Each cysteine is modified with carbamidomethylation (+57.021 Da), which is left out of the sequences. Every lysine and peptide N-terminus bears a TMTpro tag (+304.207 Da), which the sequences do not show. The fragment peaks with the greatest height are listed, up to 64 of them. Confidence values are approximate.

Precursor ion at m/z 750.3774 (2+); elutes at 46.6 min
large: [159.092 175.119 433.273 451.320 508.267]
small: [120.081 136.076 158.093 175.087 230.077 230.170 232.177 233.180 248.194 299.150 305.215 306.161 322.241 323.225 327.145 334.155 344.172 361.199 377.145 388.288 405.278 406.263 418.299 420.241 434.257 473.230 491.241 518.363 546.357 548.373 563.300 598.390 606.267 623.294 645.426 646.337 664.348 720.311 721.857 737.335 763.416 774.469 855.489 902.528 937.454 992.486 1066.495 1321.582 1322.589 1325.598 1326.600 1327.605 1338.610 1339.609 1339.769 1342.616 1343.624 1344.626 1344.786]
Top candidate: EETVNDFWR
ID confidence: 99%
Modifications: only the fixed ones
Elemental formula: C61[13C]7H99N15[15N]2O21
Monoisotopic mass: 1498.7377 Da
Error: +1.7 ppm
Matched intensity: 53%
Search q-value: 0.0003
Residues whose order the peaks leave open: none
Fragment ions: imm F 120.081; y1-NH3 158.093; imm W 159.092; y1 175.119; int ND 230.077; whole tag 305.215; int FW-CO 306.161; int FW 334.155; y2-NH3 344.172; y2 361.199; int NDF 377.145; a1 406.263; b1 434.257; y3-NH3 491.241; y3 508.267; b2 563.300; y4-NH3 606.267; y4 623.294; b3-H2O 646.337; b3 664.348; y5-NH3 720.311; y5 737.335; b4 763.416; y7 937.454; b6 992.486; y8 1066.495

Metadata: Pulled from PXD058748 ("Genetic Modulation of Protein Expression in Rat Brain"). The sample was sourced from Rattus norvegicus. Sample details: material: whole brain. The digest was prepared with trypsin. Instrument: Orbitrap Fusion (fragmentation by HCD).